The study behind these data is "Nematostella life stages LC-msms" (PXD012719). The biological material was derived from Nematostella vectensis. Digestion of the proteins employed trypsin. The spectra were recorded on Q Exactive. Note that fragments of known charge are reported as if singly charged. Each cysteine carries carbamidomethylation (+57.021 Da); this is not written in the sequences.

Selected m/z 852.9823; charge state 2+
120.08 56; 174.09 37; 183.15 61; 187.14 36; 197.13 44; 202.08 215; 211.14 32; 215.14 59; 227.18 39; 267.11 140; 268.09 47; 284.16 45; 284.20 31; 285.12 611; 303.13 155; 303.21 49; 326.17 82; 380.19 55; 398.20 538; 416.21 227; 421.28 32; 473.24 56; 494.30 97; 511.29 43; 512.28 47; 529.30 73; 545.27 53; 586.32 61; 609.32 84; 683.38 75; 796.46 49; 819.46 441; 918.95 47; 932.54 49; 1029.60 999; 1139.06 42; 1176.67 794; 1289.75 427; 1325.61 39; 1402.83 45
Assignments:
y4: 494.30
y5: 609.32
y7: 819.46
y8: 932.54
y9: 1029.60
y10: 1176.67
y11: 1289.75
y12: 1402.83
b2: 202.08
b3: 303.13
b4: 416.21
b5: 529.30
b3-H2O: 285.12
b4-H2O: 398.20
b5-H2O: 511.29
a2: 174.09
internal PL-CO: 183.15
internal TI-CO: 187.14
internal TI-H2O: 197.13
internal PL: 211.14
internal TI: 215.14
internal II: 227.18
internal PID: 326.17
internal PLPI: 421.28
internal PIDF: 473.24
internal PIDFL: 586.32
internal PLPIDF: 683.38
immonium F: 120.08
Call: NSTIIFPLPIDFLSK (prob. 0.99)
Mods: none
Chemical formula: C82H129N17O22
Calculated monoisotopic mass: 1703.9498 Da
Mass error: +0.1 ppm
Bond coverage: 9 of 14
Source protein: Band 7 domain-containing protein (NEMVEDRAFT_v1g164373, A7RZ15)
Observed mass: 1703.950 Da
Order taken from the database: N1-S2, P9-I10, F12-K15